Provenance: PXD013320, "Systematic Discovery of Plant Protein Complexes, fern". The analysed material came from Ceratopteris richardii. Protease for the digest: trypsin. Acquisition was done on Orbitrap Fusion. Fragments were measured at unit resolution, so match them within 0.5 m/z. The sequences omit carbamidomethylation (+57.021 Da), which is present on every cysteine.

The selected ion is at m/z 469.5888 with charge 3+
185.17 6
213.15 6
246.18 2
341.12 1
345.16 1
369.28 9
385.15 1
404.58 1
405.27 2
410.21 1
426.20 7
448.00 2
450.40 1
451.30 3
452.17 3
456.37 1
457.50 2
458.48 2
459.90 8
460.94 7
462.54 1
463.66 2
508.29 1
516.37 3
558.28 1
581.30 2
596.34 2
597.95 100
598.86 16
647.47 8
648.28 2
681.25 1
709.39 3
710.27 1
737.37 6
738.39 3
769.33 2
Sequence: LVYLNDKGEEVK
Conf.: 0.99
Mods: none | Molecular formula: C63H103N15O21 | Explained intensity: 62% | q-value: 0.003 | Protein: Ferredoxin--NADP reductase, chloroplastic (KP509_32G074200, A0A8T2QW06) | Order taken from the database: N5-G8, E9-K12
What each peak is: 185.17 a2; 213.15 b2; 452.17 b8^2; 459.90 y8^2; 463.66 prec-18^3; 516.37 y9^2; 597.95 y10^2; 647.47 y11^2